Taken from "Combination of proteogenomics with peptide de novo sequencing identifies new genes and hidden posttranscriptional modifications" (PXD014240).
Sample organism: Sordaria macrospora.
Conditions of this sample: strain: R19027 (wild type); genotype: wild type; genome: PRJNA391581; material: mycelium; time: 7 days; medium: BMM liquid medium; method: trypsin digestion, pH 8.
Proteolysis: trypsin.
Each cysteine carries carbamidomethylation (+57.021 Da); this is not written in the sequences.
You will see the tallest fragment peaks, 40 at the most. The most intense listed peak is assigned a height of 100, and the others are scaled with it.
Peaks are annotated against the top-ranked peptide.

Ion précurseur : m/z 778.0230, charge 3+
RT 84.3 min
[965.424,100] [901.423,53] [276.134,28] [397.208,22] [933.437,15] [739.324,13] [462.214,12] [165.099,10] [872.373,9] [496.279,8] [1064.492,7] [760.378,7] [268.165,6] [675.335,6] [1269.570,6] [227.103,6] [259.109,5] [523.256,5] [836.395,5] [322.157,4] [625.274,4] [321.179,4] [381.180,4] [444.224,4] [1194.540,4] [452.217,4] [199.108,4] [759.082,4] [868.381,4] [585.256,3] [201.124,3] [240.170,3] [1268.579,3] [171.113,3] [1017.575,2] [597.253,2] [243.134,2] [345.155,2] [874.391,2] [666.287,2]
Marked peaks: GL internal (171.113); PE-CO internal (199.108); PE internal (227.103); LE internal (243.134); b(2)-NH3 (259.109); PGL internal (268.165); b(2) (276.134); GW(+3.99)P internal (345.155); y(3) (381.180); PGLE internal (397.208); y(4) (452.217); b(3) (462.214); PGLEV internal (496.279); y(5) (523.256); b(4) (625.274); y(7)-CH4SO (675.335); y(7) (739.324); b(6) (872.373); y(9)-CH4SO (901.423); y(9) (965.424); y(10) (1064.492); b(10) (1268.579)
Plausible peptides:
#1 FQWYGW(+3.99)PGLEVPESEAASM(+15.99)K 85%
Chemical formula: C107H150N24O33S; Theoretical neutral mass: 2331.0518 Da; Mass error: -2.0 ppm; Bonds covered: 10 of 19; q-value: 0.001; Protein match: Trehalose-6-phosphate synthase (SMACR_06043, A0A8S8ZHB7); Location: 56-75; Taxon: Sordaria macrospora; Order not shown by the fragments: F1-Q2, G5-W6, P7-E10, P12-E13, S14-E15, S18-K20